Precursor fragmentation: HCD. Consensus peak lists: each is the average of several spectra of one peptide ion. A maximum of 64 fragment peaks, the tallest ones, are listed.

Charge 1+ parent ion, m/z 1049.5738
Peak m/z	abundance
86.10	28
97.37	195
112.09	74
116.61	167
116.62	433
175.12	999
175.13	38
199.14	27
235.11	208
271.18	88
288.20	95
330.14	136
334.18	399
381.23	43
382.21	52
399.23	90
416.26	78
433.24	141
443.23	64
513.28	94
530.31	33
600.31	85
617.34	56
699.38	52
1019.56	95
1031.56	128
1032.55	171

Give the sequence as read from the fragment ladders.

The neutral mass of the precursor (m/z 1049.5738, 1+) is 1048.567 Da.

y series, reading in from the C-terminus, initial value water plus a proton (19.018):
y1 175.12: +156.10 = R
y2 288.20: +113.08 = L/I
y3 416.26: +128.06 = Q
y4 530.31: +114.05 = N
y5 617.34: +87.03 = S
The last y ion falls 432.23 short of MH+, which corresponds to an open gap

b series, read from the N-terminus, beginning at a proton (1.007):
b2 235.11: +234.10 = perhaps A + Y, or F + S, or H + P (order unknown)
b3 334.18: +99.07 = V
b4 433.24: +99.06 = V

From these steps alone: [234.10 Da]VVSNQLR. L = Leu or Ile.

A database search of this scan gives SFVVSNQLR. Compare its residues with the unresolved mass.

234.10 = SF (calculated 234.100)
Its calculated mass is 1048.567 Da, and the precursor gives 1048.567.

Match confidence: 99%
Annotated peaks:
mz,ion
175.12,y1
288.20,y2
416.26,y3
530.31,y4
617.34,y5
235.11,b2
334.18,b3
433.24,b4
513.28,y4-NH3
600.31,y5-NH3
699.38,y6-NH3
1031.56,p-H2O
1032.55,p-NH3
199.14,int VV
330.14,int SNQ
443.23,int SNQL
86.10,imm. L/I
112.09,imm. R-NH3